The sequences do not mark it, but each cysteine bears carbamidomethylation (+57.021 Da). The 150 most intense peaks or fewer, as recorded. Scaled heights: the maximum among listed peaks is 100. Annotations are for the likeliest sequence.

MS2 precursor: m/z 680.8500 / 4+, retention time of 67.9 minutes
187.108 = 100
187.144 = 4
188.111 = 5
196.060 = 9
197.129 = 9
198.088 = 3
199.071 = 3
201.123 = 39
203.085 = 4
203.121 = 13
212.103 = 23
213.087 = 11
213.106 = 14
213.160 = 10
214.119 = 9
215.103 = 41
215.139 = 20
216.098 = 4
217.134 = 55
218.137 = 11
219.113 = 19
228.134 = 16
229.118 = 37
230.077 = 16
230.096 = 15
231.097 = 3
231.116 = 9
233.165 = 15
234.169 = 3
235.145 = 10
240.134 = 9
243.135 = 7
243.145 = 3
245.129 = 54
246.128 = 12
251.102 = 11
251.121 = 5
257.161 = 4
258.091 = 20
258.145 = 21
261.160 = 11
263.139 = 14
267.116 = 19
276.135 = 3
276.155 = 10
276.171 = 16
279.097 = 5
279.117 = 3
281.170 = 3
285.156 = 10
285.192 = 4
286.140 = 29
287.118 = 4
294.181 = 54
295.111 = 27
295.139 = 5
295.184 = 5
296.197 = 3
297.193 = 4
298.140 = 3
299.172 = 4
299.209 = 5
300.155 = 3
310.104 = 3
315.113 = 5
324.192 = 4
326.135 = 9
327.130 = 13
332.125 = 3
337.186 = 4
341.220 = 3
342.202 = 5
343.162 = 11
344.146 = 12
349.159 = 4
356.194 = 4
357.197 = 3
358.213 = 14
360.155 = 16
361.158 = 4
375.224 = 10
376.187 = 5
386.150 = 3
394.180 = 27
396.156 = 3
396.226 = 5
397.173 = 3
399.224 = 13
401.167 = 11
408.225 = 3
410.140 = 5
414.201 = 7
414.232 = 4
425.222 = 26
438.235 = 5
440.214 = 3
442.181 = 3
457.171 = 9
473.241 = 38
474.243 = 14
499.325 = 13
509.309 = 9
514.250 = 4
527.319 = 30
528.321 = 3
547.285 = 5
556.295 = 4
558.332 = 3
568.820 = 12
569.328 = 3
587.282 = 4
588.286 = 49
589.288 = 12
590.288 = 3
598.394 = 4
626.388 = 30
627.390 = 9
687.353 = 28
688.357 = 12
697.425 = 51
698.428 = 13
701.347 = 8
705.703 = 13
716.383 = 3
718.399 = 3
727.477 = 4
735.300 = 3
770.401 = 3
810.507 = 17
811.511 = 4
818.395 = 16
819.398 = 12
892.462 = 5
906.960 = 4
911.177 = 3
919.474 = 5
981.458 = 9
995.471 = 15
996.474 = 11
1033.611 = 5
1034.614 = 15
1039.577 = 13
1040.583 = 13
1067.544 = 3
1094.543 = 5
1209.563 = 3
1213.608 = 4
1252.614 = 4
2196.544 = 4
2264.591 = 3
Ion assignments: y2 (294.181), y3 (425.222), y4 (588.286), y5 (687.353), y6 (818.395), y7 (981.458), y9 (1209.563), b3 (285.192), b4 (414.232), b5 (527.319), b6 (626.388), b7 (697.425), b8 (810.507), b10 (1039.577), b11 2+ (568.820), y2-H2O (276.171), b4-H2O (396.226), b5-H2O (509.309), a5 (499.325), a6 (598.394), internal-GVE (286.140), internal-AIN (299.172), internal-VEI-H2O (324.192), internal-NDP (327.130), internal-VEI (342.202), internal-IND (343.162), internal-DLD (344.146), internal-PFI (358.213), internal-DPF (360.155), internal-FID (376.187), internal-YMV (394.180), internal-GVEI (399.224), internal-DYM (410.140), internal-AIND (414.201), internal-INDP (440.214), internal-YMF (442.181), internal-DPFI (473.241), internal-PFIDLD (701.347), y2 M+1 (295.184), internal-DPF M+1 (361.158), internal-DPFI M+1 (474.243), b5 M+1 (528.321), y4 M+1 (589.288), y4 M+2 (590.288), b6 M+1 (627.390), y5 M+1 (688.357), b7 M+1 (698.428), b8 M+1 (811.511), y6 M+1 (819.398), b10 M+1 (1040.583)
Proposed sequence: KGVEIVAINDPFIDLDYMVYMFK (0.99)
Modifications: none | Theoretical neutral mass: 2719.3641 Da | Explained intensity: 41% | Bonds covered: 15 of 22 | Residues whose order the peaks leave open: K1-V3, N9-D10, F12-D14, L15-D16, F22-K23

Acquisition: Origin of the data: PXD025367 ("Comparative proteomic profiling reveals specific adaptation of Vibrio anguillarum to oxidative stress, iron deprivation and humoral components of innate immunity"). The sample: organism: Vibrio anguillarum. Protease used: trypsin. Fragmentation by HCD; spectra measured on Q Exactive.